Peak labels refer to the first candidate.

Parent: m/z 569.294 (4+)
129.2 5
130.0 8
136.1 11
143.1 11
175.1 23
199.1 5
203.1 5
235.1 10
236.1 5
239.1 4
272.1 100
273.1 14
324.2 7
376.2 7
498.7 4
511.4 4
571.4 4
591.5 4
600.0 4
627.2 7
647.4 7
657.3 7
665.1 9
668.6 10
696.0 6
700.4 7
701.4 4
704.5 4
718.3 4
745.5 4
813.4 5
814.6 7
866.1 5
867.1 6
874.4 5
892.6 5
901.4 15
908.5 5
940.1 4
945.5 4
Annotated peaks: y2 +PR at 272.1, y5 +PYD at 647.4, y5^2 at 324.2, y6 +A at 718.3, b2 +DS at 203.1, b7 at 813.4, b14^2 at 814.6, b17^3 +PYD at 668.6, y1 or a2 at 175.1, imm(Y) at 136.1
Putative peptide: DSIDRLIEFTHTKAPYDPR
Estimated confidence: 0.90
Chemical formula: C101H156N28O32; Bond coverage: 5 of 18; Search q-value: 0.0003; Protein: acetyl-CoA carboxylase (acaca.S, A0A1L8H7I7); Residues: 1919-1937; Species: Xenopus laevis; Measured neutral mass: 2273.147 Da; Stretches of unproven order: D1-S2, I3-I7, E8-K13, P15-D17, P18-R19

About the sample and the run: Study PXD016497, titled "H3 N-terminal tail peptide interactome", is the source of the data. The analysed material came from Xenopus laevis. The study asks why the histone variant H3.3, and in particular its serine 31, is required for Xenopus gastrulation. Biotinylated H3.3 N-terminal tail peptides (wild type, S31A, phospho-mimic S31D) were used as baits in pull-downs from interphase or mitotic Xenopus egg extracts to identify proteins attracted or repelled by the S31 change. Conditions of this sample: material: egg extract; extract: biotinylated H3.3 N-terminal tail peptide pull-down, streptavidin beads. enzyme=trypsin. Fragmentation: HCD; instrument: Orbitrap Fusion. The fragment scans are low resolution (about ±0.5 m/z).